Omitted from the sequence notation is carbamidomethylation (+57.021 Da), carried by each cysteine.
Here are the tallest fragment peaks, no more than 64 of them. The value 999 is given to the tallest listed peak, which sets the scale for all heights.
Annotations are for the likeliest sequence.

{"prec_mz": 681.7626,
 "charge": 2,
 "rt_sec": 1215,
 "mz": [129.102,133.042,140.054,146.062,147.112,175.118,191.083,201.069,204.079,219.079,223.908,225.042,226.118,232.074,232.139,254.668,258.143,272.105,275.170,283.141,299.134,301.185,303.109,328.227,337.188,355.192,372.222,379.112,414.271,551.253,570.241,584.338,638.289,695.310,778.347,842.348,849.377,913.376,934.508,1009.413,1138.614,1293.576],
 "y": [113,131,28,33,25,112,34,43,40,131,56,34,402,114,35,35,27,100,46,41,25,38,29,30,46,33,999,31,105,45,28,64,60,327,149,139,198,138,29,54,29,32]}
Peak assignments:
133.04	immonium C(cam)
175.12	y1
191.08	a2
201.07	b2-H2O
219.08	b2
232.14	y2
272.11	b3-H2O
303.11	int ACA
551.25	y5
638.29	y6
695.31	y7
778.35	y8-CH4SO
842.35	y8
849.38	y9-CH4SO
913.38	y9
1009.41	y10-CH4SO
Candidates, best first:
  MSACAM[+15.9949]GSSTMGR (99%)
PTMs: oxidation on M6
Elemental formula: C49H87N17O20S4
Theoretical neutral mass: 1361.5196 Da
Precursor mass error: -6.6 ppm
Source protein: Lamina-associated polypeptide 2, isoforms alpha/zeta (Tmpo, Q61033)
Residues: 637-649
Protein's organism: Mus musculus
Observed mass: 1361.511 Da
Order not shown by the fragments: M1-S2, A3-C4, S9-M11

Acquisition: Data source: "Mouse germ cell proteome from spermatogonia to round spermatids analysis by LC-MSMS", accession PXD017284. Sample origin: Mus musculus. Conditions of this sample: material: male germ cells; fraction: fraction 3. Cleavage enzyme: trypsin. Mass spectrometer Q Exactive HF, fragmentation HCD.